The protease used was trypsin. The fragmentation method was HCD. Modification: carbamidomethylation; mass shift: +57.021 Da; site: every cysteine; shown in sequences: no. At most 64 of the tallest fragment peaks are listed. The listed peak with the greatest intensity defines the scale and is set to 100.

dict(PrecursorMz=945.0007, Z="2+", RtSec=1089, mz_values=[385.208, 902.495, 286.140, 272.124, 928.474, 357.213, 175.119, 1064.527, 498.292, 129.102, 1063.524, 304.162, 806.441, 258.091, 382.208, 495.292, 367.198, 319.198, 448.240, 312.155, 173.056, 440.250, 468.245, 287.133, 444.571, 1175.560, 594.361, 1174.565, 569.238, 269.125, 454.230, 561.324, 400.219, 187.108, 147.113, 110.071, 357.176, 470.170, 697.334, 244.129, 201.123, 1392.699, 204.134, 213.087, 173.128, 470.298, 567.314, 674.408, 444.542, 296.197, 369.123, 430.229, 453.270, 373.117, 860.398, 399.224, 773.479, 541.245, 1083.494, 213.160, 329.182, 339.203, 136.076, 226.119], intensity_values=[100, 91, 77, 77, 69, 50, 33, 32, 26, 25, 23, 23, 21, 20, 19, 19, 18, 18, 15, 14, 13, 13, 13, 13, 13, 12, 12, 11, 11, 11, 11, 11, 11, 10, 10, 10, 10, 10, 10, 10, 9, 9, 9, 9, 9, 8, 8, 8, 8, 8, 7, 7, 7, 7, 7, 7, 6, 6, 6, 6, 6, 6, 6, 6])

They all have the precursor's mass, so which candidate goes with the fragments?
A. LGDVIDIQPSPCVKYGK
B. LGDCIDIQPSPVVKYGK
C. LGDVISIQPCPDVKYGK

(C)
Ion types: b and y; matched: 8 for A, 6 for B and 10 for C.

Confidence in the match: very strong
Explained peaks: 129.102 y1-H2O | 136.076 immonium Y | 147.113 y1 | 187.108 y2-NH3 | 204.134 y2 | 272.124 GDV internal | 286.140 b3 | 312.155 PDV internal | 329.182 SIQ internal | 339.203 IQP internal | 357.213 a4 | 367.198 y3 | 373.117 CPD internal | 385.208 b4 | 440.250 PDVK internal | 470.170 PCPD internal | 470.298 a5 | 495.292 y4 | 498.292 b5 | 567.314 b6-H2O | 569.238 PCPDV internal | 594.361 y5 | 697.334 PCPDVK internal | 806.441 y7 | 1063.524 y9 | 1174.565 y10-NH3 | 1175.560 y10-NH3 isotope